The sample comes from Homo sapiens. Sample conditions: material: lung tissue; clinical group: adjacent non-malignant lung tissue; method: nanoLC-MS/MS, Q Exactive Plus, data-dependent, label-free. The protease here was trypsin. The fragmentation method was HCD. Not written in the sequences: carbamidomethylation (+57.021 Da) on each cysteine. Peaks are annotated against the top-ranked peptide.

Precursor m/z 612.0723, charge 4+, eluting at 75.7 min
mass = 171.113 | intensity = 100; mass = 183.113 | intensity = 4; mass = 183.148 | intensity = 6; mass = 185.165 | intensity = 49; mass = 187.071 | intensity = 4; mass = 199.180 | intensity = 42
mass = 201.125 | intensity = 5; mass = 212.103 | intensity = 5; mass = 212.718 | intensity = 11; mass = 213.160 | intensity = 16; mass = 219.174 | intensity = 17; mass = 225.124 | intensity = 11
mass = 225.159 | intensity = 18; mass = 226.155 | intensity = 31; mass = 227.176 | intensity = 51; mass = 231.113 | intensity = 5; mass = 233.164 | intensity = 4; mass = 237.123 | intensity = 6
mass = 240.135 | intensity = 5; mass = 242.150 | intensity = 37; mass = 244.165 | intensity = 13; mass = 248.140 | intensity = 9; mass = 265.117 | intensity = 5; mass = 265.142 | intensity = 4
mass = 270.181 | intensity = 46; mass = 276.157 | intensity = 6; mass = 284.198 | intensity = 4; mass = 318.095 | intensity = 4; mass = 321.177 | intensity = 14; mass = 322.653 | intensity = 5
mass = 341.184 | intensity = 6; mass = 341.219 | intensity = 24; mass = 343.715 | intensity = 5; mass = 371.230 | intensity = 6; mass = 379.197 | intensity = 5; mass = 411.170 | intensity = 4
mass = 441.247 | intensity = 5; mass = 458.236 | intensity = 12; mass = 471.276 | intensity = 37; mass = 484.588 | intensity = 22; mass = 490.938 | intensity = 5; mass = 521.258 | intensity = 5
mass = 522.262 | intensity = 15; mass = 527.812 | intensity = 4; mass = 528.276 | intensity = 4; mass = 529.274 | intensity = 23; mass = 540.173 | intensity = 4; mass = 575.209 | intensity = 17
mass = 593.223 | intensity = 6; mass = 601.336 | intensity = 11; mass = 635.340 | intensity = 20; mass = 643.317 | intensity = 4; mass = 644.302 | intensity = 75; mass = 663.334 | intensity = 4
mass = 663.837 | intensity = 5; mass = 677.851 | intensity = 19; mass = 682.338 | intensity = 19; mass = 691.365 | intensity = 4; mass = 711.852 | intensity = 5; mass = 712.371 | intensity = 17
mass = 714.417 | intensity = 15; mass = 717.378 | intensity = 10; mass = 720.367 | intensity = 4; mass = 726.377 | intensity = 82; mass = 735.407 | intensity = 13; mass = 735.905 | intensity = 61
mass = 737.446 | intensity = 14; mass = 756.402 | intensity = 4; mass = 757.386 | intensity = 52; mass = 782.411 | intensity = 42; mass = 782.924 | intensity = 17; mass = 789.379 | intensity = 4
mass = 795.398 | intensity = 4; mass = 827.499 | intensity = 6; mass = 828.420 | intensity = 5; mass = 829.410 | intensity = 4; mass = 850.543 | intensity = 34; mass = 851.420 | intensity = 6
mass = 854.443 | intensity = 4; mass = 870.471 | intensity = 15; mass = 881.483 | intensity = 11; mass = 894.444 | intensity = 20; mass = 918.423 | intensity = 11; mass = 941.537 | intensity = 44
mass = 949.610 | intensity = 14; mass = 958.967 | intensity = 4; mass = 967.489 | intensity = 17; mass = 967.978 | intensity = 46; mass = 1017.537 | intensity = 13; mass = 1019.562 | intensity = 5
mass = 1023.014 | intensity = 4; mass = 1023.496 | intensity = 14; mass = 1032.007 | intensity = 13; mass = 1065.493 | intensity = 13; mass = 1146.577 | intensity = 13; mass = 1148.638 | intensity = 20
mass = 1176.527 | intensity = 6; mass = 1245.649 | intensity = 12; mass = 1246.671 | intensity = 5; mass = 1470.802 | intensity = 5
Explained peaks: 171.11 b2 | 644.30 y6 | 735.91 y13++ | 757.39 y7 | 270.18 b3 | 967.98 y17++ | 341.22 int VIQ | 529.27 y5 | 894.44 y16++ | 714.42 int PKVEFL | 870.47 y8 | 321.18 y3 | 1023.50 y18-NH3++ | 1146.58 y10 | 1032.01 y18++ | 1017.54 y9 | 458.24 y4 | 1245.65 y11 | 601.34 int PKVEF | 341.18 int DPK | 322.65 y6++ | 490.94 y13+++ | 1470.80 y13 | 379.20 y7++ | 284.20 int AVI | 318.10 int SDD | 265.14 y5++ | 1023.01 y18-H2O++ | 958.97 y17-H2O++
Ranking: {"VAVIQFSDDPKVEFLLN(deam)AHSSK": 0.99}
Mods: deamidation on N17 | Elemental formula: C111H173N27O35 | Calculated mass: 2444.2587 Da | Error: +0.6 ppm | Share of listed intensity explained: 39% | Protein match: Collagen alpha-3(VI) chain (COL6A3, P12111) | Residues: 1271-1292 | Protein's organism: Homo sapiens | Residues the ladder does not order: V1-A2, S7-D9, P10-K11, S20-K22